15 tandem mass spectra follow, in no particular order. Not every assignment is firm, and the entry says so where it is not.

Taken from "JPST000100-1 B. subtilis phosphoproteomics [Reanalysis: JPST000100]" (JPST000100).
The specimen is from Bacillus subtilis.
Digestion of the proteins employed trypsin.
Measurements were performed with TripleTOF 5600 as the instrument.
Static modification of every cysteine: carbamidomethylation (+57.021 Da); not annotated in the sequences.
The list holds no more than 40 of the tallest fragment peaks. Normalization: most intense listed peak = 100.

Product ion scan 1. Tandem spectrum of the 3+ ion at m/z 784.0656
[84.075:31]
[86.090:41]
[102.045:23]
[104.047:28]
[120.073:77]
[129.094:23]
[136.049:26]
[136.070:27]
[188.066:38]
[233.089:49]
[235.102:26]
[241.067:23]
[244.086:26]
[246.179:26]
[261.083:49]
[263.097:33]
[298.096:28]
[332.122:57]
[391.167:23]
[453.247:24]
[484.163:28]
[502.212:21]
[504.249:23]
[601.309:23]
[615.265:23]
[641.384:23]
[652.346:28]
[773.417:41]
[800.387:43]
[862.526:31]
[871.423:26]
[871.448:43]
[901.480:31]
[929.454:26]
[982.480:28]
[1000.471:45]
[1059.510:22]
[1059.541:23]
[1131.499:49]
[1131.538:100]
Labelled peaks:
246.179,y2 +VK
261.083,b2 +ME
332.122,b3 +A
601.309,b5 +LR
929.454,b8 +EAQ
1131.499,b10 +SD
233.089,a2
Putative IDs: {"MEALREAQSDVEEGADFLIVK": "likely, 80%"}

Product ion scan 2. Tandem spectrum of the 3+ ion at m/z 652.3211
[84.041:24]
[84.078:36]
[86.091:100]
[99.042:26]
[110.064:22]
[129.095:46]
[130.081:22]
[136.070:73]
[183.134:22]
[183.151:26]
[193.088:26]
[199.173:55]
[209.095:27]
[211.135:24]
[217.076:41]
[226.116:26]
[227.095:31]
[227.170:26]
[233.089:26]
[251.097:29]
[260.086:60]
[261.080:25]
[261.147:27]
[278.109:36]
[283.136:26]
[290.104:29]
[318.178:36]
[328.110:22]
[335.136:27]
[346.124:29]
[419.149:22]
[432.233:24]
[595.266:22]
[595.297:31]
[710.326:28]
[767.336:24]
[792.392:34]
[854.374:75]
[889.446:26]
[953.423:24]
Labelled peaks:
318.178,y3 +GNK
595.297,y5 +YN
710.326,y6 +D
767.336,y7 +G
854.374,y8 +S
953.423,y9 +V
792.392,b7
889.446,b8 +P
Putative IDs: {"ILGYSEEPLVSGDYNGNK": "probable, 90%"}

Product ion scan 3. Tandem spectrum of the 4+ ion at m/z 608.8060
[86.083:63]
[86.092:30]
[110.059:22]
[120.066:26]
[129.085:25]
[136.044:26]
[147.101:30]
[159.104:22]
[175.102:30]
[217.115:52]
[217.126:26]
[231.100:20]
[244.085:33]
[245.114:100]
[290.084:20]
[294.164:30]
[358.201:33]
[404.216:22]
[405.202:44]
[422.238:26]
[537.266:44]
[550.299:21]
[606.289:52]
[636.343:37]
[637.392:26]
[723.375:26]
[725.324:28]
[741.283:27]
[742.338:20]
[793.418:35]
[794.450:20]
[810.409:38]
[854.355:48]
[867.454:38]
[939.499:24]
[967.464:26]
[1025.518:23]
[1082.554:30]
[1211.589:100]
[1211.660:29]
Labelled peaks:
422.238,y3 +QFK
537.266,y4 +D
636.343,y5 +V
723.375,y6 +S
810.409,y7 +S
1025.518,b9
606.289,b11++ +GE
Putative IDs: {"PFILGHECAGEIAAVGSSVDQFK": "probable, 85%"}

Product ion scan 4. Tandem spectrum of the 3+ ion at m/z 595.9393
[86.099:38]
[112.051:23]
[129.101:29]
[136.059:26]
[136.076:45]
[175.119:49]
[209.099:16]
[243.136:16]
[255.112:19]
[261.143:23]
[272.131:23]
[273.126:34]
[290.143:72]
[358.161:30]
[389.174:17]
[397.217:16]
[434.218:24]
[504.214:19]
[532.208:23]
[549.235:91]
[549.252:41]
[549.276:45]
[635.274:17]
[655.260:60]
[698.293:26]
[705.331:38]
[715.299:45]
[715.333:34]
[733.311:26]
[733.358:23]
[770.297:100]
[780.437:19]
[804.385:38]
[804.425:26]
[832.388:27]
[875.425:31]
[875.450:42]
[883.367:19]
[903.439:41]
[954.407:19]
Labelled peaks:
175.119,y1 +R
290.143,y2 +D
655.260,y5 +SYD
770.297,y6 +N(deam)
883.367,y7 +I
954.407,y8 +A
272.131,b2 +DR
549.235,b4 +YN
733.311,b6 +PS
832.388,b7 +V
903.439,b8 +A
255.112,b2-NH3
209.099,b3-H2O++
532.208,b4-NH3
715.299,b6-H2O
358.161,b6-H2O++
875.425,a8
136.076,immonium Y
Putative IDs: {"DRYNPSVAIN(deam)SYDDR": "confident, 99%"}

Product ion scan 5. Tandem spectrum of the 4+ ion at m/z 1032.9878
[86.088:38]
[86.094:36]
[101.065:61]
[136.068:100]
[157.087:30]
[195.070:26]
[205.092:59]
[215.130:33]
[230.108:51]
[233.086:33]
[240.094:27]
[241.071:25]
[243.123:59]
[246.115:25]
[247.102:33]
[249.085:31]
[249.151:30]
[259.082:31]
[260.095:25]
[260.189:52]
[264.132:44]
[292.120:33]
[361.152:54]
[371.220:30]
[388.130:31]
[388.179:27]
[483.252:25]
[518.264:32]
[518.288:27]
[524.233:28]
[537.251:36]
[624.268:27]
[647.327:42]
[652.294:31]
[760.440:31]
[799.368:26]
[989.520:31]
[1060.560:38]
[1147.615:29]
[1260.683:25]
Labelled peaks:
518.288,y4
647.327,y5 +E
989.520,y8 +TQI
1060.560,y9 +A
1260.683,y11 +LS
361.152,b3 +TMQ
86.094,immonium L/I
Putative IDs: {"TMQYLYANGDQHVFM(ox)DTSSYEQLELSATQIEEELK isolated at M+1": "unlikely, 30%", "TMQYLYAN(deam)GDQHVFM(ox)DTSSYEQLELSATQIEEELK": "unlikely, 25%"}
A deamidated peptide is hard to tell from a heavier isotope of the unmodified one.

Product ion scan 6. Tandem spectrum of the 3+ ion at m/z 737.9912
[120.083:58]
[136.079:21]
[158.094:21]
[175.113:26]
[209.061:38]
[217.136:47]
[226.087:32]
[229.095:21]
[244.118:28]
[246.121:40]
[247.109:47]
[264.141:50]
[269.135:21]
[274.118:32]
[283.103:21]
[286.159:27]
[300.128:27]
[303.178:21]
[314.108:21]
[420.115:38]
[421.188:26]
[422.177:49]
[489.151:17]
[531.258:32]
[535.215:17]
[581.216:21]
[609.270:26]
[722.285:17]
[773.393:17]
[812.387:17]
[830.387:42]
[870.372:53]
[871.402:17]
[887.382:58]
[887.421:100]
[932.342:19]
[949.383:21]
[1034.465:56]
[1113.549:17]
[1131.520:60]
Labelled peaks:
303.178,y2 +QR
531.258,y4 +NN
830.387,y7 +GNQ
887.421,y8 +G
1034.465,y9 +F
1131.520,y10 +P
887.382,y17++
158.094,y1-NH3
870.372,y8-NH3
274.118,b2-H2O
421.188,b3-H2O
422.177,b3-NH3
949.383,b9-H2O
300.128,GQN internal
120.083,immonium F
Putative IDs: {"QYFGGGQNDNPFGGNQNNQR": "probable, 90%"}

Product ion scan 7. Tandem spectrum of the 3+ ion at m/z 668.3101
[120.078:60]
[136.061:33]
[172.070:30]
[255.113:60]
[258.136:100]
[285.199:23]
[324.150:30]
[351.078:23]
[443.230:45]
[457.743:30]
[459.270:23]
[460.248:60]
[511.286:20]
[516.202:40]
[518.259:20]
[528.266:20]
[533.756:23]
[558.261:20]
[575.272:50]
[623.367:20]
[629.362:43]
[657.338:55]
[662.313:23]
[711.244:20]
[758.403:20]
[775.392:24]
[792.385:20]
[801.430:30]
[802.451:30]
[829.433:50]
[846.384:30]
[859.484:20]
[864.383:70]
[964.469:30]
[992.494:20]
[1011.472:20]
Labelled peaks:
460.248,y4
575.272,y5 +N(deam)
662.313,y6 +S
864.383,y8 +SD
657.338,b5
829.433,b7 +TA
992.494,b8 +Y
443.230,y4-NH3
558.261,y5-NH3
846.384,y8-H2O
255.113,b2-NH3
801.430,a7
120.078,immonium F
Putative IDs: {"DRKQETAYFSDSN(deam)GQQK": "probable, 90%"}

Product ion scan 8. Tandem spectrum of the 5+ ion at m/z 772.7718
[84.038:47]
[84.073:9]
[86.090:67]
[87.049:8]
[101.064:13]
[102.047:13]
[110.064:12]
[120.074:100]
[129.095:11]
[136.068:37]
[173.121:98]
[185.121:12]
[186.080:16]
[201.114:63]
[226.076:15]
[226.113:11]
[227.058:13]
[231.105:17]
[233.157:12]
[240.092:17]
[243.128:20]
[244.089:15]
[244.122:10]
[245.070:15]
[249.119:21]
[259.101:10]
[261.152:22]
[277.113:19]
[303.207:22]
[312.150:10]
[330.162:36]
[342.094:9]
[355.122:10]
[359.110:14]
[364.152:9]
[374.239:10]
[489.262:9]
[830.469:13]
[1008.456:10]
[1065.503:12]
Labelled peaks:
261.152,y2 +NK
374.239,y3 +I
489.262,y4 +D
1008.456,y8
1065.503,y9 +G
330.162,b3 +SLE
312.150,b3-H2O
Putative IDs: {"SLEFIEQTEGNWHSIANQFYSLAQGFENEDINK isolated at M+1": "possible, 40%", "SLEFIEQTEGNWHSIAN(deam)QFYSLAQGFENEDINK": "unlikely, 5%", "SLEFIEQTEGN(deam)WHSIANQFYSLAQGFENEDINK": "unlikely, 5%"}
A deamidated peptide is hard to tell from a heavier isotope of the unmodified one.

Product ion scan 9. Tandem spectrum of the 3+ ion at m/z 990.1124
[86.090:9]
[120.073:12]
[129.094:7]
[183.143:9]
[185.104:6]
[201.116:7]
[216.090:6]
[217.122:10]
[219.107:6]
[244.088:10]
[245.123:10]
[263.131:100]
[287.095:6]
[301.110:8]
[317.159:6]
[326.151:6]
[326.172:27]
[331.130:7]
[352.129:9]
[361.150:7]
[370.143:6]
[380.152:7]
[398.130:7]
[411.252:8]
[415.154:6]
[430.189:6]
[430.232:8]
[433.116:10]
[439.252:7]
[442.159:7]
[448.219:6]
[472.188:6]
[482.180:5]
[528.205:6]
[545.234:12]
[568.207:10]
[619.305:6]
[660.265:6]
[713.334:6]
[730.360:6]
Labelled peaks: none
Putative IDs: unidentified

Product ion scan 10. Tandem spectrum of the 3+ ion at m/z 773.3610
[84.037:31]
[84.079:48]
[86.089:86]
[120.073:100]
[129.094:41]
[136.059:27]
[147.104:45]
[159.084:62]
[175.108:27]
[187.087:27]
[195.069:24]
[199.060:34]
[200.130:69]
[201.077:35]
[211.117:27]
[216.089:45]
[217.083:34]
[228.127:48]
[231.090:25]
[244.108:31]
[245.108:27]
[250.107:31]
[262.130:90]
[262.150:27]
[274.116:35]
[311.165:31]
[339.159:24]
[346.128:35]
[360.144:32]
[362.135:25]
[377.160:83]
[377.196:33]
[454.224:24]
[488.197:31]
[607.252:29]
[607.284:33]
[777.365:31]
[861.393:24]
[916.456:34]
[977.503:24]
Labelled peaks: none
Putative IDs: none found

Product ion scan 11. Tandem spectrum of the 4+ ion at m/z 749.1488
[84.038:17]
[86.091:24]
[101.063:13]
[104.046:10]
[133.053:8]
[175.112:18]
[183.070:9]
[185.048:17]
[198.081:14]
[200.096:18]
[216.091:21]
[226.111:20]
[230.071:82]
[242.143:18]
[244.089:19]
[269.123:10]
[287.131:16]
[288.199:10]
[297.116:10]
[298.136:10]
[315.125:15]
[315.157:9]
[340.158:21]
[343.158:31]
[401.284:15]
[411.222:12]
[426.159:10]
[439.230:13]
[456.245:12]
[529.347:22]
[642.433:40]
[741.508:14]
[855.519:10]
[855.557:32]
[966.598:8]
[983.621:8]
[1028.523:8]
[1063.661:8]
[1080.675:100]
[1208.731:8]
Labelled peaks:
288.199,y2 +LR
401.284,y3 +L
529.347,y4 +Q
642.433,y5 +L
741.508,y6 +V
855.557,y7 +N
1208.731,y10 +QPQ
343.158,b3 +N(deam)NI
439.230,PQNV internal
Putative IDs: {"N(deam)NIPSQASQAM(ox)LAQANQQPQNVLQLLR isolated at M+1": "unlikely, 35%", "NN(deam)IPSQASQAM(ox)LAQANQQPQNVLQLLR isolated at M+1": "unlikely, 30%", "NNIPSQASQAM(ox)LAQANQQPQNVLQLLR isolated at M+2": "unlikely, 15%"}
A deamidated peptide is hard to tell from a heavier isotope of the unmodified one.

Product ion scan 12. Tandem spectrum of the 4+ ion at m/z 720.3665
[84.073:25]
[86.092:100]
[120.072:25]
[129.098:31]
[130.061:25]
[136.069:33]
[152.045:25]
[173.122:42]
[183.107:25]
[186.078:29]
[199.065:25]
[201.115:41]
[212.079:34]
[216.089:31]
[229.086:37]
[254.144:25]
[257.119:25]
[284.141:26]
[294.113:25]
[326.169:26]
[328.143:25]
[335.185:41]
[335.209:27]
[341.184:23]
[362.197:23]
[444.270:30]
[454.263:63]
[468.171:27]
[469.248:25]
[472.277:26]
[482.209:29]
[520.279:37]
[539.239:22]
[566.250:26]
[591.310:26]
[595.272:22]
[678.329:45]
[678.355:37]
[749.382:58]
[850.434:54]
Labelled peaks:
520.279,y5
591.310,y6 +A
678.329,y7 +S
749.382,y8 +A
850.434,y9 +T
472.277,b5
454.263,b5-H2O
Putative IDs: {"SLISAIQDSVNNVAASSEQLTASAGQTSK isolated at M+1": "unlikely, 15%", "SLISAIQDSVN(deam)NVAASSEQLTASAGQTSK": "unlikely, 15%", "SLISAIQDSVNN(deam)VAASSEQLTASAGQTSK": "unlikely, 15%"}
A deamidated peptide is hard to tell from a heavier isotope of the unmodified one.

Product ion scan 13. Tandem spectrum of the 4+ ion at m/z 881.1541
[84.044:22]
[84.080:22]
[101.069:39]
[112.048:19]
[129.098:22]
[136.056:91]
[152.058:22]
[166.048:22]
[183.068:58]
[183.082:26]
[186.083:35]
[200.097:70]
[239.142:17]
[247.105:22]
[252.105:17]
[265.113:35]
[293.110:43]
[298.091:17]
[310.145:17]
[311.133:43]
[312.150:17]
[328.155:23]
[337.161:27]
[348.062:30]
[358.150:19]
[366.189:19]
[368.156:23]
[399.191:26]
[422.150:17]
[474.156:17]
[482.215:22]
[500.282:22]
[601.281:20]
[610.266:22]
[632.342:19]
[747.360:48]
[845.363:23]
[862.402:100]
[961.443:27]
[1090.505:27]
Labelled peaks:
632.342,y5
747.360,y6 +D
862.402,y7 +N(deam)
961.443,y8 +V
1090.505,y9 +E
610.266,y10++ +E
200.097,b2 +AQ
328.155,b3 +Q
399.191,b4 +A
500.282,y4-NH3
845.363,y7-NH3
601.281,y10-H2O++
310.145,b3-H2O
311.133,b3-NH3
422.150,EYE internal
84.044,immonium E-H2O
84.080,immonium K-NH3
101.069,immonium Q
Putative IDs: {"AQQAQGGANAEGKADDNVVDAEYEEVN(deam)DDQNKK": "likely, 80%"}

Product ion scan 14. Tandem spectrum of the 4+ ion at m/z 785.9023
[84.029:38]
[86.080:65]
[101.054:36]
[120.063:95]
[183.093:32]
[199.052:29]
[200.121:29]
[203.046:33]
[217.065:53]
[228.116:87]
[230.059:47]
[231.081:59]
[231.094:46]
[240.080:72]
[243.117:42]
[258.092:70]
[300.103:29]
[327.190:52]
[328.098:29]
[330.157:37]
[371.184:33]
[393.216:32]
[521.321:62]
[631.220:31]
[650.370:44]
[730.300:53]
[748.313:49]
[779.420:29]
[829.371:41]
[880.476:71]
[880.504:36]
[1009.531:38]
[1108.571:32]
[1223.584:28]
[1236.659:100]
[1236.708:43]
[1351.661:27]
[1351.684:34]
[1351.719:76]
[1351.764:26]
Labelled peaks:
521.321,y4
650.370,y5 +E
779.420,y6 +E
880.476,y7 +T
1236.659,y11
1351.661,y12 +N(deam)
748.313,b7
631.220,b6-H2O
730.300,b7-H2O
829.371,b8-H2O
Putative IDs: {"SDTDTEVVVQVIEQFVN(deam)GGLETEEAFRK": "possible, 45%"}

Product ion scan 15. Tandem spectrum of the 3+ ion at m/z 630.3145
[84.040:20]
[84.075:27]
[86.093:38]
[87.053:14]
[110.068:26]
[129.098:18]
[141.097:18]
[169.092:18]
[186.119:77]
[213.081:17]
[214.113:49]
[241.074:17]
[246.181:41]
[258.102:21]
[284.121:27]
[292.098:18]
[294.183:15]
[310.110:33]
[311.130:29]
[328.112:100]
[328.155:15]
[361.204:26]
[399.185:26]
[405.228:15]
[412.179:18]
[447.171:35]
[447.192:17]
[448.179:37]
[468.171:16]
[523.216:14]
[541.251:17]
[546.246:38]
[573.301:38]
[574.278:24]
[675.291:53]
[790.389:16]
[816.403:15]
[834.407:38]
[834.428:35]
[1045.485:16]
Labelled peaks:
246.181,y2 +VK
361.204,y3 +D
790.389,y15++
310.110,b3 +DGH
447.171,b4 +H
546.246,b5 +V
675.291,b6 +E
1045.485,b10
292.098,b3-H2O
328.112,PDD internal
Putative IDs: {"DGHHVELAAN(deam)IGTPDDVK": "possible, 40%", "DGHHVELAANIGTPDDVK isolated at M+1": "unlikely, 5%"}
A deamidated peptide is hard to tell from a heavier isotope of the unmodified one.